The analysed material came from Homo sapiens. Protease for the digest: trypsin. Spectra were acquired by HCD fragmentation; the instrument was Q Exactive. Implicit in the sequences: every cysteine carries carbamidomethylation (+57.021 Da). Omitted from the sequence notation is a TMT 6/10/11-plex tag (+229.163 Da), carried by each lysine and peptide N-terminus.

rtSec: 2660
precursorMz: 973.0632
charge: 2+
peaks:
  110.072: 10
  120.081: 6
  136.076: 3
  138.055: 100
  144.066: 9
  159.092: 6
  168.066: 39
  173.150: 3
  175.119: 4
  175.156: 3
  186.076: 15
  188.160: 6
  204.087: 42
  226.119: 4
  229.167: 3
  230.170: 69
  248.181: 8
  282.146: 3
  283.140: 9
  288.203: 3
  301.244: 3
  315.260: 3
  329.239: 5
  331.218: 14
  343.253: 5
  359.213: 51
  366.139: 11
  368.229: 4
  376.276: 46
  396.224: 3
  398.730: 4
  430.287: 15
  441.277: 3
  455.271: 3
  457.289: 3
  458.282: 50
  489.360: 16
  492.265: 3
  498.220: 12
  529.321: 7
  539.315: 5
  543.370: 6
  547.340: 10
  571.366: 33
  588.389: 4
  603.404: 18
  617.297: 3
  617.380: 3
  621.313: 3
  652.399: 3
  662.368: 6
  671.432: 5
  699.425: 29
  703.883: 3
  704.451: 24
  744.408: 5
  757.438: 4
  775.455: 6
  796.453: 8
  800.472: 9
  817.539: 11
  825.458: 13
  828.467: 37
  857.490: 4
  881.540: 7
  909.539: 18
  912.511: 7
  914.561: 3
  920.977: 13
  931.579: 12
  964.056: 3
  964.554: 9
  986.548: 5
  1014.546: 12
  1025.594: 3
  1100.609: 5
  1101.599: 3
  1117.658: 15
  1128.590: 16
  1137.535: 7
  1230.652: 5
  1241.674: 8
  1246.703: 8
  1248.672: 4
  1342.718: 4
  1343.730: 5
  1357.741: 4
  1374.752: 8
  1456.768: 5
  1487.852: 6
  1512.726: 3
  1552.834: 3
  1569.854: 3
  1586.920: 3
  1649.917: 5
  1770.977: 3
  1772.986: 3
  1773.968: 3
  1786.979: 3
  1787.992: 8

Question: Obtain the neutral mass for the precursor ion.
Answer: It is 1944.112 Da, since (m/z − 1.00728) × 2 gives that value.

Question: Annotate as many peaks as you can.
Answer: 159.092 imm W, 230.170 tag ion, 331.218 a1, 359.213 b1, 376.276 y1, 430.287 a2, 457.289 y6-H2O(2+), 458.282 b2, 489.360 y2, 543.370 a3, 571.366 b3, 603.404 y3, 671.432 a4, 699.425 b4, 704.451 y4, 800.472 a5, 817.539 y5, 828.467 b5, 914.561 y6-NH3, 931.579 y6, 964.056 precursor-H2O(2+), 964.554 precursor-NH3(2+), 986.548 a6, 1014.546 b6, 1117.658 y7, 1128.590 b7, 1241.674 b8, 1246.703 y8, 1342.718 b9, 1343.730 b9+i, 1357.741 y9-NH3, 1374.752 y9, 1456.768 b10, 1487.852 y10, 1552.834 b11-NH3, 1569.854 b11, 1586.920 y11

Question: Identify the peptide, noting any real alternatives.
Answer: EVIQEWNLTNIK
Probability correct: 99%

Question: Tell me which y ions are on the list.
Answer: y1, y2, y3, y4, y5, y6, y7, y8, y9, y10 and y11.

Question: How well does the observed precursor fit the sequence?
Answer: Using the theoretical m/z of 973.0616, one obtains an error of +1.7 ppm.

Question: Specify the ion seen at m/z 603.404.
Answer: It is y3 at m/z 603.404: the last 3 residues (NIK), charge 1+.